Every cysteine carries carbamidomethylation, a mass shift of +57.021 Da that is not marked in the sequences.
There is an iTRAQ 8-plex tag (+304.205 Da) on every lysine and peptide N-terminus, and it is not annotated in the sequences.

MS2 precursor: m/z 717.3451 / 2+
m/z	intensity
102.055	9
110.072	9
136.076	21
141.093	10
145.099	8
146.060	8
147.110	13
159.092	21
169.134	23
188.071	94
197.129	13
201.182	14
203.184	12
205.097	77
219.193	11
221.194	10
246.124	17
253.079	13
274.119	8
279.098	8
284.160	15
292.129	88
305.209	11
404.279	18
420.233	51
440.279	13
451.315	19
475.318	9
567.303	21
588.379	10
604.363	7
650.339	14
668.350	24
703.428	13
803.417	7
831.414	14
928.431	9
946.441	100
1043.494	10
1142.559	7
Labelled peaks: {"205.097": "y1", "292.129": "y2", "420.233": "b1", "567.303": "b2", "668.350": "b3", "831.414": "b4", "946.441": "b5", "1043.494": "b6", "1142.559": "b7", "274.119": "y2-H2O", "650.339": "b3-H2O", "928.431": "b5-H2O", "803.417": "a4", "169.134": "int. PV-CO", "197.129": "int. PV", "279.098": "int. YD", "284.160": "int. PVS", "136.076": "imm(Y)", "159.092": "imm(W)", "305.209": "whole tag"}
Proposed peptide: DFTYDPVSW
Estimated confidence: 99%
Molecular formula: C61[13C]7H92N13[15N]O20; Calculated monoisotopic mass: 1432.6818 Da; Precursor mass error: -4.3 ppm; Backbone bonds with an ion: 8 of 8; Taxon: Penaeus vannamei; Cleavage: one end was not made by the enzyme; Order not shown by the fragments: none

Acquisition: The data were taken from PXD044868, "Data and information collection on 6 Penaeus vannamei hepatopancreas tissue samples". The sample material stems from Penaeus vannamei. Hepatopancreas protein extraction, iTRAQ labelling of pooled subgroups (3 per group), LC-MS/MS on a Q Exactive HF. Sample details: material: hepatopancreas; treatment: white spot syndrome virus infection; time: 12 h post infection. Digestion was done with trypsin. Note that the instrument was Q Exactive HF.